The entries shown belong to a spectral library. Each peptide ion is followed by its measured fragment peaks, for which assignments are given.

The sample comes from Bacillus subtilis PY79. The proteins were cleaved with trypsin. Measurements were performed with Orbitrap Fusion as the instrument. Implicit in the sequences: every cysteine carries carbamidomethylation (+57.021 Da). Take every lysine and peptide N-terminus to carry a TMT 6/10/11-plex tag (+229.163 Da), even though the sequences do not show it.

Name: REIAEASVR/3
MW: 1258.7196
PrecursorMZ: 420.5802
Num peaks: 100
102.055 12 imm(E)
110.071 20
112.087 7 imm(R-NH3)
115.087 8
116.071 10
120.081 3
136.076 4
155.082 3
158.092 18 y1-NH3
159.113 10 internal SV-CO
173.092 5 internal AE-CO
175.119 60 y1
176.160 4
179.642 3
187.108 6 internal SV
188.160 3
197.129 3
201.087 8 internal AE
228.145 3
229.130 3
230.170 28 cleaved tag
240.135 6
247.197 5
248.181 9
257.172 6
259.187 4
259.264 100
270.109 4
272.125 3 internal AEA
274.188 7 y2
283.187 5
314.211 3
314.704 6 b3²⁺
330.172 5
341.146 3
341.251 5
344.194 9 y3-NH3
344.250 18
348.275 4
356.738 7
357.239 9
361.220 22 y3
369.246 24
376.277 19
380.220 3
386.271 28 b1
388.724 5
389.225 9
393.235 4
428.271 7
432.258 55 y4
470.294 26
473.293 3
487.319 64 a2
498.289 76 b2-NH3
500.296 3
502.303 3
513.314 10
513.336 7
515.315 37 b2
522.278 14
531.327 3
541.355 7
542.794 7
543.291 17 y5-H2O
561.301 40 y5
583.378 22
600.405 14 a3
611.373 36 b3-NH3
614.328 3 y6-H2O
628.402 3 b3
632.338 46 y6
671.354 5
671.442 21 a4
682.410 21 b4-NH3
699.438 20 b4
745.423 19 y7
800.486 44 a5
801.425 3
811.453 10 b5-NH3
828.481 99 b5
829.420 4
871.522 28 a6
874.465 16 y8
882.487 4 b6-NH3
899.513 54 b6
940.547 5
942.552 4
956.538 7
958.555 51 a7
968.539 34 b7-H2O
986.550 44 b7
1013.535 5
1057.625 3
1101.601 24
1130.599 3
1159.623 6
1161.629 8
1240.726 11
1259.729 79 precursor
Chance of being right: 99%

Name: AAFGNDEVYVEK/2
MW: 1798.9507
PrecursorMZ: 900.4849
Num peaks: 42
110.071 4
120.081 2 imm(F)
136.076 4 imm(Y)
138.055 6
176.160 4
188.160 5
212.103 1
226.119 1
230.171 36 cleaved tag
233.129 1
248.182 5
259.268 100
272.173 2
273.213 7 a1
301.209 12 b1
315.265 1
344.251 4 a2
372.246 10 b2
376.278 14 y1
434.170 1 internal FGND
487.311 2 y2-H2O
491.321 3 a3
505.321 7 y2
519.316 5 b3
576.338 2 b4
604.391 5 y3
690.384 2 b5
733.427 1
767.455 6 y4
805.410 15 b6
866.525 2 y5
906.460 2 a7
934.455 14 b7
995.569 2 y6
1005.531 4 a8
1033.523 7 b8
1168.584 1 a9
1196.590 5 b9
1281.669 2 y9
1496.670 1
1641.851 2
1781.943 2
Chance of being right: 99%

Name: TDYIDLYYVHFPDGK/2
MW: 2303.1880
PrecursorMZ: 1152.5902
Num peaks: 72
101.071 1
110.072 6 imm(H)
120.081 2 imm(F)
136.076 5 imm(Y)
138.055 1
159.133 1
175.120 1
176.160 5
178.232 6
186.088 1
188.160 4
229.119 1 internal ID
229.167 1
230.171 31 cleaved tag
242.151 2
248.181 6
257.141 2 internal HF-CO
259.267 100
270.109 1 internal PDG
275.171 1
285.136 2 internal HF
285.156 1
303.224 2 a1
310.141 1
313.245 2
315.266 2
331.219 3 b1
345.105 3
376.277 19 y1
392.182 2 internal DYI
433.298 26 y2
446.246 17 b2
447.313 1
464.179 2
487.252 2
489.361 8
492.175 2
532.375 2
548.325 3 y3
581.315 2 a3
590.410 8
609.310 8 b3
627.370 1 y4-H2O
645.318 1
645.379 25 y4
646.249 1
661.448 3
691.437 1
694.401 3 a4
722.395 5 b4
732.454 2
774.443 1 y5-H2O
787.438 1
792.448 9 y5
808.516 3
819.409 1 b5-H2O
837.421 39 b5
892.454 2
922.556 3
929.507 5 y6
950.505 18 b6
975.491 3
1037.581 1
1085.573 4 a7
1090.580 1
1095.554 2 b7-H2O
1113.568 20 b7
1248.637 2 a8
1276.632 12 b8
1338.295 1
1375.699 3 b9
1448.053 1
Chance of being right: 90%